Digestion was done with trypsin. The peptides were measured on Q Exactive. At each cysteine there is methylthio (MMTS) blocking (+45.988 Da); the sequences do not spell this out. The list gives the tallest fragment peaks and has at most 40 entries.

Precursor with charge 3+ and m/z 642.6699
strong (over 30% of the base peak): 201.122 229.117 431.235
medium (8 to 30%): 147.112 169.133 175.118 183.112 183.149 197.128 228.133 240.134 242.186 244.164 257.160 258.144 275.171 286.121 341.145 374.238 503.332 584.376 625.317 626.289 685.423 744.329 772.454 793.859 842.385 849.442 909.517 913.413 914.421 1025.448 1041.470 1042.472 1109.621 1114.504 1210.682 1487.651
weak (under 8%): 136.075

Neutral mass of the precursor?
The expression (m/z − 1.00728) × 3 evaluates to 1924.988 Da.

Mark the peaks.
y1 +K = 147.112, y2 +Q = 275.171, y3 +V = 374.238, y4²⁺ +I = 244.164, y5 +P = 584.376, y6 +T = 685.423, y7 +S = 772.454, y8 +H = 909.517, y10 +SI = 1109.621, y11 +T = 1210.682, y16²⁺ = 849.442, b2 +VE = 229.117, y2-H2O = 257.160, y2-NH3 = 258.144, a2 = 201.122, int(VQ) = 228.133

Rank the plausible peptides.
VESGSQQTSIHSTPIVQK (firm, 99%)

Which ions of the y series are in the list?
y1, y2, y3, y4, y5, y6, y7, y8, y10, y11 and y16.

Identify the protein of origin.
High-affinity glucose transporter HXT2 (HXT2, P23585), residues 9 to 26.

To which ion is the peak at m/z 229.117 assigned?
Identity of m/z 229.117: b2 - the first 2 residues (VE), charge 1+.

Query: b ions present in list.
b2.